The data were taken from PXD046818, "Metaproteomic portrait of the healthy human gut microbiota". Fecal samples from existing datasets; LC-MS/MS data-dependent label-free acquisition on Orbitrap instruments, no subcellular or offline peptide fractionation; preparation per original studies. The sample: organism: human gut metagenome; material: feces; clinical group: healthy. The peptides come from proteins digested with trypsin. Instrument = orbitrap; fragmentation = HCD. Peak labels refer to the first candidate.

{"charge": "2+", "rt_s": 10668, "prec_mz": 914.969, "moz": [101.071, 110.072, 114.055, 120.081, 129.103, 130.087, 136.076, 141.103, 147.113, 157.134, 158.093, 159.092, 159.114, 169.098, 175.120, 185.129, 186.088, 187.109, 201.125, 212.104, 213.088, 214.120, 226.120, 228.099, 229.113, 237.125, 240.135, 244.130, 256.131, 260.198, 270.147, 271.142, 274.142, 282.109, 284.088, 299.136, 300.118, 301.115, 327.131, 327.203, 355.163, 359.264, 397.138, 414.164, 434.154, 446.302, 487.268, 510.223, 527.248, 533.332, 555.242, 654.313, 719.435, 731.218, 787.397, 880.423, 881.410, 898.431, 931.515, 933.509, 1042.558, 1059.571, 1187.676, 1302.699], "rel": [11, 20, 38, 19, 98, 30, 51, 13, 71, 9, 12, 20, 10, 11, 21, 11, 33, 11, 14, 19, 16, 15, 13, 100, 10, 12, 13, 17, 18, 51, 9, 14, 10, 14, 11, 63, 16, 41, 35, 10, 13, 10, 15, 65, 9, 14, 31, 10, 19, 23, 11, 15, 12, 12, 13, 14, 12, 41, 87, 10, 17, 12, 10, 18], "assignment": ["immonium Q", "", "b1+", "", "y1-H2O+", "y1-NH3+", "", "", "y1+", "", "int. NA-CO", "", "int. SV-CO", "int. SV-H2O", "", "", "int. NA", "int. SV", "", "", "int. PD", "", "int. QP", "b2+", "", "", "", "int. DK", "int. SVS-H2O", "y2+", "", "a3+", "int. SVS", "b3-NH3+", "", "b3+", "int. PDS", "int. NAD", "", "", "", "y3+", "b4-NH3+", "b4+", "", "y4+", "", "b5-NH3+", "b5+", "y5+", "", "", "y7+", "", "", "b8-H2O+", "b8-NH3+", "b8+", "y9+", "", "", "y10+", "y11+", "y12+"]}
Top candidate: (+42.01)-ANADLDKQPDSVSSVLK
P(correct): 0.99
Next best: nothing close
Residues whose order the peaks leave open: P9-D10, S11-V12